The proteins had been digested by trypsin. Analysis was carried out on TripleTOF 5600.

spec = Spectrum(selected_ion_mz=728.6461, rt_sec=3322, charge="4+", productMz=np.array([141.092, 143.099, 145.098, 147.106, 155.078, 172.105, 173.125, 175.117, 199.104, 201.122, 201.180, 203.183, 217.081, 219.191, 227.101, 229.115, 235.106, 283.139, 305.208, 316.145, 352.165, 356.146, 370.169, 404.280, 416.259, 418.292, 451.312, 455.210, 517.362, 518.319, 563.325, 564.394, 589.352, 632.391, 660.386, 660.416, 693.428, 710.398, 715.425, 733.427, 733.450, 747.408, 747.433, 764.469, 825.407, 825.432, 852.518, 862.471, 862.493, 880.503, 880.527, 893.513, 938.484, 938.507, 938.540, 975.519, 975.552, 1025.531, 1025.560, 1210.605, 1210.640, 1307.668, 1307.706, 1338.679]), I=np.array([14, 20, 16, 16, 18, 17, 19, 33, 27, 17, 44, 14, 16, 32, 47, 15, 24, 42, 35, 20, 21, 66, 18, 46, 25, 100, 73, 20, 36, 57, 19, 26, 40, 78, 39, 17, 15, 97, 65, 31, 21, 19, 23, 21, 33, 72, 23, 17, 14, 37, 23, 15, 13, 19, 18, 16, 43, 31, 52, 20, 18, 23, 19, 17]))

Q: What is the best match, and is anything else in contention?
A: [+304.2054]-VNAASLDFSEILPEEVEAELK[+304.2054]
Confidence: 0.99
Competing matches: n/a

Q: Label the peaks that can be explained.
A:
* 305.21 = tag ion
* 316.15 = int(SLD)
* 404.28 = b1
* 451.31 = y1
* 455.21 = int(PEEV)
* 518.32 = b2
* 564.39 = y2
* 589.35 = b3
* 632.39 = a4
* 660.39 = b4
* 693.43 = y3
* 747.43 = b5
* 764.47 = y4
* 893.51 = y5
* 975.52 = b7
* 975.55 = y6-NH3
* 1338.68 = b10

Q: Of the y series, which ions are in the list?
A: y1, y2, y3, y4 and y5.

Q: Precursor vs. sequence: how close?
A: Calc. m/z 728.6495, error -4.6 ppm.

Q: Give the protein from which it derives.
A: Nop domain-containing protein (Ahy_A03g016320, A0A445E2V1), residues 213 to 233 (shared; other genes: 1).